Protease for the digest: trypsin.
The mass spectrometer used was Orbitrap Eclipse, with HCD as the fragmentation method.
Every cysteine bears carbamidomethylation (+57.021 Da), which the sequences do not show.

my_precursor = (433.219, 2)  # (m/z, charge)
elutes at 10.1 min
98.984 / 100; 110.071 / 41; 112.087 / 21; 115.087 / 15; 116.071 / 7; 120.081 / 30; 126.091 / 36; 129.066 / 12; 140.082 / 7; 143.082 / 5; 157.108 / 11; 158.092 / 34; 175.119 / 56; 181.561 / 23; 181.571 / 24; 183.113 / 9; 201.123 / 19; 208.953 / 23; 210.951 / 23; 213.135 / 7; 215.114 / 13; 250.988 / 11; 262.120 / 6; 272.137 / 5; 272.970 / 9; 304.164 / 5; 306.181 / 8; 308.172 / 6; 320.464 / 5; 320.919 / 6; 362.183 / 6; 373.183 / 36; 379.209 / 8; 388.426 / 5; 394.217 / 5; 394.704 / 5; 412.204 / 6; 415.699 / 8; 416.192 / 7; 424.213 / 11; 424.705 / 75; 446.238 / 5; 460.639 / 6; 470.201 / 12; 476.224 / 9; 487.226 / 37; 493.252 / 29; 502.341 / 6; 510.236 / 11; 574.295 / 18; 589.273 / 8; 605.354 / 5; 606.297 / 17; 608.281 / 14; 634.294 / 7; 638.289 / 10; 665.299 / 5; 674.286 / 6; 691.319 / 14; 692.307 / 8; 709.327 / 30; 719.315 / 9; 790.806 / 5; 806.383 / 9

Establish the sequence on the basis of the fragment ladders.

Precursor m/z = 433.219, charge = 2+, neutral mass = 864.423 Da.

The y series goes from the C-terminus, and its starting value is water plus a proton (19.018):
y1 175.119: +156.101 = R
y3 379.209: +204.090 = a gap (could be F + G, in either order)
y4 493.252: +114.043 = N
y5 608.281: +115.029 = D
y6 709.327: +101.046 = T
Step from the last y ion to MH+: 156.10 = R

In the b series, reading runs from the N-terminus and begins at a proton (1.007):
b? 373.183: +372.176 = maybe W + W
b? 487.226: +114.043 = N
b? 634.294: +147.068 = F
b? 691.319: +57.025 = G
(MH+ - H2O) less the final b ion: 156.10 = R

The spectrum matches RTDNFGR, whose calculated mass is 864.420 Da.

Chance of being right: 99%
Marked peaks: immonium R-NH3 = 112.087, immonium F = 120.081, y1-H2O = 157.108, y1-NH3 = 158.092, y1 = 175.119, y2-NH3 = 215.114, int. NF = 262.120, y3-NH3 = 362.183, b3 = 373.183, y3 = 379.209, prec-H2O^2 = 424.213, prec-NH3^2 = 424.705, b4-NH3 = 470.201, y4-NH3 = 476.224, b4 = 487.226, y4 = 493.252, a5 = 606.297, y5 = 608.281, b5 = 634.294, b6-NH3 = 674.286, b6 = 691.319, y6-NH3 = 692.307, y6 = 709.327